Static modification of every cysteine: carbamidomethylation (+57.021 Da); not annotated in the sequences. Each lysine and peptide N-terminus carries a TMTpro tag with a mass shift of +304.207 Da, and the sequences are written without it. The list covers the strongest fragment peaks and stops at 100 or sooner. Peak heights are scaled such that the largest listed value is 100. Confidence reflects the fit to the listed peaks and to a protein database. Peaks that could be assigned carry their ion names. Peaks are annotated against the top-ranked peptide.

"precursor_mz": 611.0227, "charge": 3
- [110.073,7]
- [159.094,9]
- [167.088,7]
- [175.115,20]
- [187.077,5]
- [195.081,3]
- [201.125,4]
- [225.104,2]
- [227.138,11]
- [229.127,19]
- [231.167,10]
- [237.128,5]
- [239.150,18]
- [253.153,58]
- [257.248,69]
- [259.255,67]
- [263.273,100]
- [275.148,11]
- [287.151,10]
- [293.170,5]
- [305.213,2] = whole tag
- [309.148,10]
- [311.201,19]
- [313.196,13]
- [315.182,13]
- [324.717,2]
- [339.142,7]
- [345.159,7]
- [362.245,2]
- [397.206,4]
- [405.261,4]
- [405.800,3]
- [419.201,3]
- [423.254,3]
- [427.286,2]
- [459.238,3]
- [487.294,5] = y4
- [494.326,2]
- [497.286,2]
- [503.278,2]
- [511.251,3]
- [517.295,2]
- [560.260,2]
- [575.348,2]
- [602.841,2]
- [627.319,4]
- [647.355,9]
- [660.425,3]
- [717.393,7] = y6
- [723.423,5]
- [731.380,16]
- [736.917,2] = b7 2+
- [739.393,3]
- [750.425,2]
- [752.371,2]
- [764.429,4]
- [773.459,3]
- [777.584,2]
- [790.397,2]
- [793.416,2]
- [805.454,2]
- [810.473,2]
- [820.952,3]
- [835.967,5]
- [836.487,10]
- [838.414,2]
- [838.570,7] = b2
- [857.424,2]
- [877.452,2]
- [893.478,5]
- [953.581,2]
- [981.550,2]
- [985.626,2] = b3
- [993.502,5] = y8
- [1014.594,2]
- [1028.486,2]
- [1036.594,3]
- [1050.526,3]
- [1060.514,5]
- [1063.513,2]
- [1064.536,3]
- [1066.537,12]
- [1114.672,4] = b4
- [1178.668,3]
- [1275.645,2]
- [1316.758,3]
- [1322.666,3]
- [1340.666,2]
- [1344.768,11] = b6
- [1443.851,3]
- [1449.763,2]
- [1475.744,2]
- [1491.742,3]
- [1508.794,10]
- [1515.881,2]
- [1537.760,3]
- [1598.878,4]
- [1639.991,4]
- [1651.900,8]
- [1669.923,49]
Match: TKFETEQALR, fairly confident, 90%
Mods: only the fixed ones
Error: -1.8 ppm
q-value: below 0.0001
Neutral mass: 1830.046 Da
Order taken from the database: T1-K2, T5-E6, A8-R10

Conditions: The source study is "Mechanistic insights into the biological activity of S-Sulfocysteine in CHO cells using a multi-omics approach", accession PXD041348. Organism(s): Cricetulus griseus. Experimental condition: run type: fraction series; strain: CHO-K1 GS; material: cells; extract: tryptic peptides, high pH reversed-phase fraction; fraction: fraction 3. Cleavage enzyme: trypsin. Which instrument? timsTOF Pro.